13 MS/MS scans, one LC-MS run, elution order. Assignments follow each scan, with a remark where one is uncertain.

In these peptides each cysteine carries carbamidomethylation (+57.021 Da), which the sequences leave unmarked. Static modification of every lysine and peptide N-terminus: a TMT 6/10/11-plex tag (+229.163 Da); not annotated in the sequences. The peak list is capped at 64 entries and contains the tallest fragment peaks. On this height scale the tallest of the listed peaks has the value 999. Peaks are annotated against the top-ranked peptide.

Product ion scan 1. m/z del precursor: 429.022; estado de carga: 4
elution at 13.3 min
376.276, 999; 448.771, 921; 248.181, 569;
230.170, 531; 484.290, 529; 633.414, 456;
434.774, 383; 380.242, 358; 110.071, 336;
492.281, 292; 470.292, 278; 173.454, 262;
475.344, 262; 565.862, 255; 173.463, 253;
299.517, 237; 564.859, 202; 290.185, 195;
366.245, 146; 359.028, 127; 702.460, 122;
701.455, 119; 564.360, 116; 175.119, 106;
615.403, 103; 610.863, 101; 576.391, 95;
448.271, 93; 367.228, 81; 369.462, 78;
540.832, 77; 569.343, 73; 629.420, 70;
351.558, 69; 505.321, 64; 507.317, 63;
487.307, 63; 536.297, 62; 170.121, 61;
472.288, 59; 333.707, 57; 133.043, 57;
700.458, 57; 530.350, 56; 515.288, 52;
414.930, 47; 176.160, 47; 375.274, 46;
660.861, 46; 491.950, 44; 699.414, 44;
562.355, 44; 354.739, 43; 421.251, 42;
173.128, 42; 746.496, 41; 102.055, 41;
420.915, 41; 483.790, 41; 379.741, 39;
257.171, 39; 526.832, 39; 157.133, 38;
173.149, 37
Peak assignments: nothing assigned
Suggested sequence: unidentified

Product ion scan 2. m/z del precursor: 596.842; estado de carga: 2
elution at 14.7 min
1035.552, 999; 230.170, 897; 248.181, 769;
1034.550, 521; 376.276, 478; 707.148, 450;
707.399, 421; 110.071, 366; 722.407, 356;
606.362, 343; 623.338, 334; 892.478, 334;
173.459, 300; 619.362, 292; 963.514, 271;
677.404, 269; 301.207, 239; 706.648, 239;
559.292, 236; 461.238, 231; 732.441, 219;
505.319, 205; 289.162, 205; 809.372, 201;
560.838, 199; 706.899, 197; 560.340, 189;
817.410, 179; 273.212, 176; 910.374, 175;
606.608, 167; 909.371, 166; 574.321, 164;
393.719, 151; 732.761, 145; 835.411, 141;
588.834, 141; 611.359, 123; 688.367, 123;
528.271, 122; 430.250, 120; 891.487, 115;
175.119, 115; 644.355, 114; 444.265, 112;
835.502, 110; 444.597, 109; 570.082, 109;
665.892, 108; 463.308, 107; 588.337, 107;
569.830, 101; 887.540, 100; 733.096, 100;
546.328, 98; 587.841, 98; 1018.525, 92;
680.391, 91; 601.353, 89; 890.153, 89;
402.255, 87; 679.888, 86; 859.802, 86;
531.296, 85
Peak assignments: 376.28 y1, 505.32 y2, 619.36 y4, 892.48 y6, 301.21 b1, 574.32 b3, 688.37 b5, 817.41 b6, 601.35 y4-H2O, 273.21 a1, 546.33 a3, 587.84 prec-H2O++, 588.34 prec-NH3++, 230.17 cleaved tag, 588.83 prec-NH3++ isotope
Suggested sequence: ASWGGEK
Confidence: possible, 40%

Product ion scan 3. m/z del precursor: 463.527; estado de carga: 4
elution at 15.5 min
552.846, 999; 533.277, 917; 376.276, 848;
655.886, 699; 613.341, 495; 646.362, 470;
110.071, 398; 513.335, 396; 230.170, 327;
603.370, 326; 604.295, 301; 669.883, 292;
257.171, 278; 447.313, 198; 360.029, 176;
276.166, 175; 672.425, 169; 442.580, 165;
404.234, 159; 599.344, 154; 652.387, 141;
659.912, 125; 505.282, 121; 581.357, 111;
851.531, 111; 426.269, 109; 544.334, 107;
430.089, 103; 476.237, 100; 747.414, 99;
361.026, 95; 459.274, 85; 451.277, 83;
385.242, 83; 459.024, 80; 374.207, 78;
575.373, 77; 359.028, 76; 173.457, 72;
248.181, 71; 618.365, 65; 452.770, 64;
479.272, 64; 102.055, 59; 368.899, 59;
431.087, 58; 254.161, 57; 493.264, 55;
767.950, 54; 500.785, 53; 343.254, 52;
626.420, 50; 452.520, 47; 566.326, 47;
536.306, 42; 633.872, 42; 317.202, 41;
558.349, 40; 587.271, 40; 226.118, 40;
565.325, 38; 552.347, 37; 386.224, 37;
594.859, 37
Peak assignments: nothing assigned
Suggested sequence: unknown

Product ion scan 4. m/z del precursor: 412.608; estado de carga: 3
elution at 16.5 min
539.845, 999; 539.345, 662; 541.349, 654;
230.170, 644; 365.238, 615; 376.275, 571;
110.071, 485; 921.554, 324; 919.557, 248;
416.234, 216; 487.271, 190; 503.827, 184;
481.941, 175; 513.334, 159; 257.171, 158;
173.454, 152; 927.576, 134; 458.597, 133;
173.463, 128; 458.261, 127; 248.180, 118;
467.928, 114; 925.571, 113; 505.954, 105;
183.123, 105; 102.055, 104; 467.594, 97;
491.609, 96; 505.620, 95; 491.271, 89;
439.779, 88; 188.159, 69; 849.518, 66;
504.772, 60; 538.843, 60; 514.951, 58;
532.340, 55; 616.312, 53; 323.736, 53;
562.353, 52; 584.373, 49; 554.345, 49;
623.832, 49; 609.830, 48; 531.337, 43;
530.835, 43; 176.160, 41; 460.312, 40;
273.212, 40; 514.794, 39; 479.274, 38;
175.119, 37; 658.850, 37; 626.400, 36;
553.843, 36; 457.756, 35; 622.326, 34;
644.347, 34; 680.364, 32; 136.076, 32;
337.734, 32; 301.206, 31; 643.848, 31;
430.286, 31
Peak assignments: nothing assigned
Suggested sequence: not identified

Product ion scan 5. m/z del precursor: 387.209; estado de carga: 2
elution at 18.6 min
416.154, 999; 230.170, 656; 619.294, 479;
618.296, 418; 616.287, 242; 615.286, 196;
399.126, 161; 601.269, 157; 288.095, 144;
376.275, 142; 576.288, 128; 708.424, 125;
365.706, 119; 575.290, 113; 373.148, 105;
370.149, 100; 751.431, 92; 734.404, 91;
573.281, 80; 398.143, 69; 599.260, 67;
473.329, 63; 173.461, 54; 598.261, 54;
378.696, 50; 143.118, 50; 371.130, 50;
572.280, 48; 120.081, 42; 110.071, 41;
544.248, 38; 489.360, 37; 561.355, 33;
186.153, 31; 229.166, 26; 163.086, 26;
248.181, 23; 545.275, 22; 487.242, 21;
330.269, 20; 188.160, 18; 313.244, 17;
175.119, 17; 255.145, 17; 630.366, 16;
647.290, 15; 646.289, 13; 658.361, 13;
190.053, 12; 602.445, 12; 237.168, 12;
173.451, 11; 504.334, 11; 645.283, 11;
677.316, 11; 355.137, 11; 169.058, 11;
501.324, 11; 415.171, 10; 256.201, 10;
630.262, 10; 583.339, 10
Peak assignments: nothing assigned
Suggested sequence: not identified

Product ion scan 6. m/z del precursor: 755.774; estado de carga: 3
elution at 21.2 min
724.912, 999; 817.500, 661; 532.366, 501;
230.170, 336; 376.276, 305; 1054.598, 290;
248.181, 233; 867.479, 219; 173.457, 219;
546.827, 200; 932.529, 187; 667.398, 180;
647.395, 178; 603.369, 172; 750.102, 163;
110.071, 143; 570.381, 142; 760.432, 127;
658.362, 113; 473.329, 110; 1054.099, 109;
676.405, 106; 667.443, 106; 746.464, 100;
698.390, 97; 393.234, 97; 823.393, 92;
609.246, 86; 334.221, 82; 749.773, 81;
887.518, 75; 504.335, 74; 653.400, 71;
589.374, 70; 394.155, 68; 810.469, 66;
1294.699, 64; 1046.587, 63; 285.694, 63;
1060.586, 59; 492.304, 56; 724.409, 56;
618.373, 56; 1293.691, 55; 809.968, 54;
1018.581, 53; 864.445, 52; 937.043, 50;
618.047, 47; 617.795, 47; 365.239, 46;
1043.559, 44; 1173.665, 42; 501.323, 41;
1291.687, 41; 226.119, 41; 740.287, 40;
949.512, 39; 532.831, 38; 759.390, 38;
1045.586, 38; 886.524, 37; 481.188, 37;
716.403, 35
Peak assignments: nothing assigned
Suggested sequence: unassigned

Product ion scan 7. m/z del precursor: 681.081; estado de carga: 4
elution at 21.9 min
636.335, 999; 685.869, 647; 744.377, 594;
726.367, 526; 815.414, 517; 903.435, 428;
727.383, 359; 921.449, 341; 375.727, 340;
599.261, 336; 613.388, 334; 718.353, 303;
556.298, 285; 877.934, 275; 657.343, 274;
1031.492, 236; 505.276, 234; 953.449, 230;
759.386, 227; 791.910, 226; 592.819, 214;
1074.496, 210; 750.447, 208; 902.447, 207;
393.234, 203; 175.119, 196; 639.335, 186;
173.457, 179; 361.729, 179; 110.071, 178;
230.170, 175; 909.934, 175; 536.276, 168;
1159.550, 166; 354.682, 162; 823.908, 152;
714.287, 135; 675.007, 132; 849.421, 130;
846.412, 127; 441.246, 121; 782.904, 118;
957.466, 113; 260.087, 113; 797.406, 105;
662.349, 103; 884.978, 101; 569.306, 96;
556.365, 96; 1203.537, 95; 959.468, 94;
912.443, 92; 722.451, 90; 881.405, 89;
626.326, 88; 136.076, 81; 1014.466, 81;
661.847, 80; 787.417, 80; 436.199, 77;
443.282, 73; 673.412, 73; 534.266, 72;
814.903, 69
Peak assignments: nothing assigned
Suggested sequence: not identified
A peptide near this m/z would explain some peaks: NVLGHMQQGGAPSPFDR, 3+, precursor 680.68. Ions: 175.12 y1, 443.28 b2, 534.27 y4, 556.37 b3, 613.39 b4, 718.35 y6, 750.45 b5, 846.41 y8, 903.44 y9, 1031.49 y10, 1159.55 y11

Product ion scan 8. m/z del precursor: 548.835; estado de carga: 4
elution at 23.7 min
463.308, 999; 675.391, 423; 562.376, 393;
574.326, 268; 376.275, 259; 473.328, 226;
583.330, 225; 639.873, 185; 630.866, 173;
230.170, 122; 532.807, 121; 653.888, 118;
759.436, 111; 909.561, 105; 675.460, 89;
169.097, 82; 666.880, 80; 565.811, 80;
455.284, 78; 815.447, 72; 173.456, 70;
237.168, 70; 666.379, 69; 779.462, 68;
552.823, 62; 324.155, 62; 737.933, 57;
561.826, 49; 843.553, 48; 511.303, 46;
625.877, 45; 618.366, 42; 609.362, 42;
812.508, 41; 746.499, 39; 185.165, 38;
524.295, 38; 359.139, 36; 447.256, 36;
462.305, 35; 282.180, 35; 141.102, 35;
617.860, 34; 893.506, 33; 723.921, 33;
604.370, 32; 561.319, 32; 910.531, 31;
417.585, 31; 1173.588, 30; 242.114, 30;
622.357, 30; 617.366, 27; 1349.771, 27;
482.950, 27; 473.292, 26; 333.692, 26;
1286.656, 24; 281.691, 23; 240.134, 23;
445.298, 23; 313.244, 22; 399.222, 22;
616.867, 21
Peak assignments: nothing assigned
Suggested sequence: no confident match

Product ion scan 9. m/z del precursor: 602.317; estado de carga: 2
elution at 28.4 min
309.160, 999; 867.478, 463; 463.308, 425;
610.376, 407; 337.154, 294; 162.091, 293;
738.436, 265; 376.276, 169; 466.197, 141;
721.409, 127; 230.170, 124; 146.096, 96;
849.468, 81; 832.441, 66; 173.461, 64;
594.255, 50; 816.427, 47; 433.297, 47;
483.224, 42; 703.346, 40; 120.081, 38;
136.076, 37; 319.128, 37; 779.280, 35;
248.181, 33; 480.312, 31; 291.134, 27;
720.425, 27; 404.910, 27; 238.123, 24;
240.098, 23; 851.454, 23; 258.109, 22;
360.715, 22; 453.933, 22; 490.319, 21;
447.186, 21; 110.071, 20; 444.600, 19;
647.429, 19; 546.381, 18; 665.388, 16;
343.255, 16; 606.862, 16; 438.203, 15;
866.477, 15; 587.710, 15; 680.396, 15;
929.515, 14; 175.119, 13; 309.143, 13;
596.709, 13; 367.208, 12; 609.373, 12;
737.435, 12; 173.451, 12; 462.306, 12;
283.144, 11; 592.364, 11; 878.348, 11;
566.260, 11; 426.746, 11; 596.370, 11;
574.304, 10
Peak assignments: nothing assigned
Suggested sequence: no confident match

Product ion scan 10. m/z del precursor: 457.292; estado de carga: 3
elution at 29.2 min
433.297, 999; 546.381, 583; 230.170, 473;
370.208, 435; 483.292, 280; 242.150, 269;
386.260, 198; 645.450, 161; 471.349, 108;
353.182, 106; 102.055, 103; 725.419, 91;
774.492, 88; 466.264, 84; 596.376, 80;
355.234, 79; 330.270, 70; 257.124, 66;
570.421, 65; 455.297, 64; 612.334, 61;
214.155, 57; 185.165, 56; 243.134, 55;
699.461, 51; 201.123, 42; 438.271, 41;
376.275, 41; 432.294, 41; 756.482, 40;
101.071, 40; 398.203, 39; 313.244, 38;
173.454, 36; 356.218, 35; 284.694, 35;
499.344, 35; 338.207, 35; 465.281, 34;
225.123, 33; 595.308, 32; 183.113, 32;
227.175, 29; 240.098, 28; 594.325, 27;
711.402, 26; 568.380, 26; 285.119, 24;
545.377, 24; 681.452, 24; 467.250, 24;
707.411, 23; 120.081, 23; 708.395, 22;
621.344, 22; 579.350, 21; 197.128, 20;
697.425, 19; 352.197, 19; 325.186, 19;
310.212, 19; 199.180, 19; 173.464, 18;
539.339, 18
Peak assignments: nothing assigned
Suggested sequence: no confident match

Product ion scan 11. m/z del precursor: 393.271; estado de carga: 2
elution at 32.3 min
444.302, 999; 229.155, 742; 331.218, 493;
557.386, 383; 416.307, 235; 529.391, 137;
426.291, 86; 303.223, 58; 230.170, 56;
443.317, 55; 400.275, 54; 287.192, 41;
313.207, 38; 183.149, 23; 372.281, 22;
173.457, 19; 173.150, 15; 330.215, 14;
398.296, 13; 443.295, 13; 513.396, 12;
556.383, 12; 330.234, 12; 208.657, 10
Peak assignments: nothing assigned
Suggested sequence: unknown

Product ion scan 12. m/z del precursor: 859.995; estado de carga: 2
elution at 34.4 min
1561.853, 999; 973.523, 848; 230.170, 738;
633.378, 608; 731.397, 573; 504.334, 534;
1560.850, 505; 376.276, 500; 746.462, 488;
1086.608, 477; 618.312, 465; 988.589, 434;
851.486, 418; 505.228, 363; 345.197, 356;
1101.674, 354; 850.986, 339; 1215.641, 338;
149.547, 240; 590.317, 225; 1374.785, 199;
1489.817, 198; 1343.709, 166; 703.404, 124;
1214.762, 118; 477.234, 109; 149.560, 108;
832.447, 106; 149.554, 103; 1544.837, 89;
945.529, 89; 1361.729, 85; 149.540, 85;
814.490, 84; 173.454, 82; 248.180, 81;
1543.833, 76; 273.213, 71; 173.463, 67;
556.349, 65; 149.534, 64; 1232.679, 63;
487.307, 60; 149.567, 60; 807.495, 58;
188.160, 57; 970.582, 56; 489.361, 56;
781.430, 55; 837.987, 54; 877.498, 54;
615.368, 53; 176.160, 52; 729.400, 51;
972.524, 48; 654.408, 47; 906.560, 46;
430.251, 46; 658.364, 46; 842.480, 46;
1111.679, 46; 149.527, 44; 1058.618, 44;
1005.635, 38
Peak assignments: 376.28 y1, 504.33 y2, 633.38 y3, 746.46 y4, 988.59 y6, 1101.67 y7, 1214.76 y8, 1374.79 y9, 345.20 b1, 505.23 b2, 618.31 b3, 731.40 b4, 973.52 b6, 1086.61 b7, 1215.64 b8, 1343.71 b9, 487.31 y2-NH3, 615.37 y3-H2O, 970.58 y6-H2O, 477.23 a2, 590.32 a3, 703.40 a4, 945.53 a6, 1058.62 a7, 850.99 prec-H2O++, 851.49 prec-NH3++, 230.17 cleaved tag
Suggested sequence: DCLLELIEQK
Confidence: probable, 95%
Further peaks fit a co-eluting peptide: AEVEAIMEQLK, 2+, precursor 859.99. Ions: 430.25 b2, 489.36 y2, 658.36 b4, 729.40 b5, 842.48 b6, 877.50 y5

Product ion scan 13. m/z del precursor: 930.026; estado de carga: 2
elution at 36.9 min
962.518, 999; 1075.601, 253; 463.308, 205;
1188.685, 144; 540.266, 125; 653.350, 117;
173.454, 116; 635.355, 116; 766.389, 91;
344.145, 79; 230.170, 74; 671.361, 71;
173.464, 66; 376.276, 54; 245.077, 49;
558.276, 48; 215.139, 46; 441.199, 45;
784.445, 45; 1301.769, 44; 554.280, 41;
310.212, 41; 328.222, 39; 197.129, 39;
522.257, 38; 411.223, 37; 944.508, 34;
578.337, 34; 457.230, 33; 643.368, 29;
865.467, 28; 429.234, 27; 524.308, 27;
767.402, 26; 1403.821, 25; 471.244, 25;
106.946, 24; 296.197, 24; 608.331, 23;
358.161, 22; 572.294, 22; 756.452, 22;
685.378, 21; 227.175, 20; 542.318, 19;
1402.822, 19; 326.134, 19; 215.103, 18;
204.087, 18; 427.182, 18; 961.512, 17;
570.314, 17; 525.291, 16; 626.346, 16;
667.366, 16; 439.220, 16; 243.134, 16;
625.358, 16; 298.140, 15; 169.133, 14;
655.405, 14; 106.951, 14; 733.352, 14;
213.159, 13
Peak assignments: nothing assigned
Suggested sequence: not identified

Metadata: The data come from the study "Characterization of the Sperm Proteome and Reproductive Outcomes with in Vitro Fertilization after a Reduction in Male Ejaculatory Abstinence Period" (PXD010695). The sample was obtained from Homo sapiens. Experimental condition: material: sperm from semen; clinical group: normal. Protease used: trypsin. Instrument used: Orbitrap Fusion. Fragmentation used: HCD.